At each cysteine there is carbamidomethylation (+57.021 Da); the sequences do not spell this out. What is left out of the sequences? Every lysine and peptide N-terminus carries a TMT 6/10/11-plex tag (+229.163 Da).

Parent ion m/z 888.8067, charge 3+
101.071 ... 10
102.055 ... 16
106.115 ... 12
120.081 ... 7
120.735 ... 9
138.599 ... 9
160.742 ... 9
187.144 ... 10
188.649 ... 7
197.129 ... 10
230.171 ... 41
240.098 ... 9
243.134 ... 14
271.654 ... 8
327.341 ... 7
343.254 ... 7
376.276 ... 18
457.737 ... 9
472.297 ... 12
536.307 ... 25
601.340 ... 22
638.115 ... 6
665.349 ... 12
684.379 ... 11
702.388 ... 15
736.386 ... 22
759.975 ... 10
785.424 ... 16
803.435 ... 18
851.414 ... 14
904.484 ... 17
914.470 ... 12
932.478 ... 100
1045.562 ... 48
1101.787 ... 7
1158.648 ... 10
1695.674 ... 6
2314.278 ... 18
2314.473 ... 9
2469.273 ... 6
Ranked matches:
1. LEETTELLEQLATLDAECK (firm)
Mods: only the fixed ones
Calculated monoisotopic mass: 2663.3981 Da
Error: +0.1 ppm
Matched intensity: 73%
Cleavages seen: 13 of 18
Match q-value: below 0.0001
From protein: Armadillo repeat-containing protein 6 homolog (CG5721, Q7K486)
Position in protein: 76-94
Observed mass: 2663.398 Da
Residues the ladder does not order: E9-L14
Labelled peaks:
101.071 ... 10 immonium Q
102.055 ... 16 immonium E
106.115 ... 12 none
120.081 ... 7 none
120.735 ... 9 none
138.599 ... 9 none
160.742 ... 9 none
187.144 ... 10 none
188.649 ... 7 none
197.129 ... 10 none
230.171 ... 41 whole tag
240.098 ... 9 none
243.134 ... 14 internal EL
271.654 ... 8 none
327.341 ... 7 none
343.254 ... 7 b1
376.276 ... 18 y1
457.737 ... 9 none
472.297 ... 12 b2
536.307 ... 25 y2
601.340 ... 22 b3
638.115 ... 6 none
665.349 ... 12 y3
684.379 ... 11 b4-H2O
702.388 ... 15 b4
736.386 ... 22 y4
759.975 ... 10 none
785.424 ... 16 b5-H2O
803.435 ... 18 b5
851.414 ... 14 y5
904.484 ... 17 a6
914.470 ... 12 b6-H2O
932.478 ... 100 b6
1045.562 ... 48 b7
1101.787 ... 7 none
1158.648 ... 10 b8
1695.674 ... 6 none
2314.278 ... 18 none
2314.473 ... 9 none
2469.273 ... 6 none

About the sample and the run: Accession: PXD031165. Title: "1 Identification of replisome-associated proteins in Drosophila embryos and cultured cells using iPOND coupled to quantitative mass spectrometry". In terms of species, the sample is from Drosophila melanogaster. Recorded for this sample: material: whole embryos; time: 3-5 h after egg laying (post-MZT); extract: iPOND streptavidin pull-down of EdU-labelled nascent chromatin; multiplexed conditions: EdU pulse and thymidine chase replicates. Digested with trypsin. The technique used to fragment the peptides was HCD.